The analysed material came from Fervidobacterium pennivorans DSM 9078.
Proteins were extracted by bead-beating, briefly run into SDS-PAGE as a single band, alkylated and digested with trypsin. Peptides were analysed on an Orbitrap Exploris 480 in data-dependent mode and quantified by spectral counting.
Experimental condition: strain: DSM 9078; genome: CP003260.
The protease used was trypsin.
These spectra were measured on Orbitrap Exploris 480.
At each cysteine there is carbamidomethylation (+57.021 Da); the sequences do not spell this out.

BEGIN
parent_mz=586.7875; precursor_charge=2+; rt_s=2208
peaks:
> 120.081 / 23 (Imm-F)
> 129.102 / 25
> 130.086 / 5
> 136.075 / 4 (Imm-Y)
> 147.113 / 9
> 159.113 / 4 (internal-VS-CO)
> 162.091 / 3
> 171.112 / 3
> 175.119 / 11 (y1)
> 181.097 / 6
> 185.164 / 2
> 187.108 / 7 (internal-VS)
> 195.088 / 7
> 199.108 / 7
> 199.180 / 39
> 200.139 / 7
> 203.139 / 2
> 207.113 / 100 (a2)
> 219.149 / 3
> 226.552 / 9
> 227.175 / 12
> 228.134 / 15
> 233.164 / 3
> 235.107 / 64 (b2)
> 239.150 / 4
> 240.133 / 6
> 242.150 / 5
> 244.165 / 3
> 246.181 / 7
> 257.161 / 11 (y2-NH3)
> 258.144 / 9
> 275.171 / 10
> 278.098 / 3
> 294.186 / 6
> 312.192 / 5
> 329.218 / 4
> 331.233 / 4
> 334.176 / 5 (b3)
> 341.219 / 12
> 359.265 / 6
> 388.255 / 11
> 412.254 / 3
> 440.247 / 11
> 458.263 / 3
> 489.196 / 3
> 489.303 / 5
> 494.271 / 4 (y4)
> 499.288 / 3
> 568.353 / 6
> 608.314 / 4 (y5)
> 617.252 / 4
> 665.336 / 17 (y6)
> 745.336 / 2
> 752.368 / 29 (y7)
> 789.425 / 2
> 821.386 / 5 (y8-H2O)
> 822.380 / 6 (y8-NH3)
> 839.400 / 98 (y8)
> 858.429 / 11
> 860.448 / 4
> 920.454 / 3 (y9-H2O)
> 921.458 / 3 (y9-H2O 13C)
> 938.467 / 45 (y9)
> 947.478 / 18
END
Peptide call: SFVSSGNGYVR
Posterior probability: 99%
Mods: none
Chemical formula: C51H77N15O17
Monoisotopic mass: 1171.5622 Da
Precursor error: -1.5 ppm
Intensity explained: 57%
Cleavages seen: 7 of 10
Protein's organism: Fervidobacterium pennivorans
Stretches of unproven order: S1-F2, G8-V10